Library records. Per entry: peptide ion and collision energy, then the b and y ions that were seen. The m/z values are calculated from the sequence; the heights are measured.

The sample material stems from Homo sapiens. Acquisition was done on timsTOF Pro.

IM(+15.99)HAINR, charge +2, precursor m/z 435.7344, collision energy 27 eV
398.186 36 "b3"
402.246 49 "y3"
469.223 52 "b4"
473.283 99 "y4"
610.342 100 "y5"
757.377 73 "y6"

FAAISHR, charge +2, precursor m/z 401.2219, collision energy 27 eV
290.150 39 "b3"
312.178 28 "y2"
399.210 32 "y3"
512.294 20 "y4"
583.331 72 "y5"
654.368 100 "y6"

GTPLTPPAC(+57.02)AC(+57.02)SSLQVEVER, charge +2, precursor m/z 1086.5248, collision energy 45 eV
470.261 100 "b5"
567.314 8 "b6"
872.484 47 "y7"
895.434 58 "b9"
959.516 16 "y8"
966.471 50 "b10"
1046.548 44 "y9"
1437.646 17 "y12"
1605.736 77 "y14"
1702.789 65 "y15"

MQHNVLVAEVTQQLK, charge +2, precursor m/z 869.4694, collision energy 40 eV
511.208 48 "b4"
516.314 58 "y4"
610.277 71 "b5"
617.362 66 "y5"
716.430 38 "y6"
723.361 45 "b6"
822.429 69 "b7"
845.473 16 "y7"
893.466 32 "b8"
916.510 20 "y8"
1015.578 79 "y9"
1022.509 58 "b9"
1128.662 39 "y10"
1222.625 53 "b11"
1227.731 49 "y11"
1350.683 100 "b12"
1478.742 7 "b13"

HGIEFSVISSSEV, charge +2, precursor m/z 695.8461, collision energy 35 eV
334.161 31 "y3"
437.214 20 "b4"
508.225 36 "y5"
584.283 34 "b5"
621.309 3 "y6"
671.315 48 "b6"
770.383 100 "b7"
883.467 27 "b8"
970.499 26 "b9"
1057.531 30 "b10"
1144.563 34 "b11"
1273.606 16 "b12"

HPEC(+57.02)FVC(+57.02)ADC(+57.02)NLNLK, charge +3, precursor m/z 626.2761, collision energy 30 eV
235.119 78 "b2"
524.192 50 "b4"
554.250 64 "y9^2"
671.261 100 "b5"
752.294 89 "b12^2"
757.333 38 "y12^2"
761.397 34 "y6"
770.329 7 "b6"
876.424 56 "y7"
947.461 52 "y8"
1001.397 18 "b8"
1107.492 43 "y9"
1116.424 7 "b9"

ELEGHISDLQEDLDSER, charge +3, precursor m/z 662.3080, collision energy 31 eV
304.162 4 "y2"
310.156 5 "y5^2"
367.669 4 "y6^2"
391.194 16 "y3"
429.198 2 "b4"
432.191 4 "y7^2"
441.204 7 "b8^2"
496.220 5 "y8^2"
497.746 6 "b9^2"
506.221 42 "y4"
552.762 5 "y9^2"
561.775 7 "b10^2"
566.257 9 "b5"
619.305 24 "y5"
626.296 7 "b11^2"
679.341 4 "b6"
683.810 3 "b12^2"
734.332 55 "y6"
740.352 4 "b13^2"
766.373 4 "b7"
778.863 5 "y13^2"
807.374 3 "y14^2"
863.374 100 "y7"
871.895 8 "y15^2"
881.400 15 "b8"
928.437 2 "y16^2"
991.433 8 "y8"
994.484 18 "b9"
1104.517 2 "y9"
1122.543 5 "b10"
1219.544 2 "y10"
1251.585 2 "b11"
1306.576 2 "y11"
1366.612 1 "b12"
1419.660 2 "y12"

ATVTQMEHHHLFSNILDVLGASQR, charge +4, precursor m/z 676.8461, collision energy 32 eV
316.180 33 "y6^2"
373.208 9 "b4"
390.210 34 "y3"
461.247 41 "y4"
501.267 42 "b5"
518.268 87 "y5"
586.767 10 "b10^2"
631.352 51 "y6"
643.309 58 "b11^2"
716.843 45 "b12^2"
730.421 42 "y7"
817.381 55 "b14^2"
845.448 25 "y8"
873.923 21 "b15^2"
898.409 28 "b8"
930.465 57 "b16^2"
958.532 21 "y9"
987.978 100 "b17^2"
1035.468 29 "b9"
1037.512 40 "b18^2"
1122.565 38 "b20^2"

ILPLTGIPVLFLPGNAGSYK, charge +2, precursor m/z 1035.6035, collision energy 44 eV
525.267 86 "y5"
595.381 100 "b6"
708.465 100 "b7"
793.384 48 "y8"
904.587 54 "b9"
906.468 60 "y9"
1017.671 37 "b10"
1166.620 53 "y11"
1277.823 41 "b12"
1362.742 94 "y13"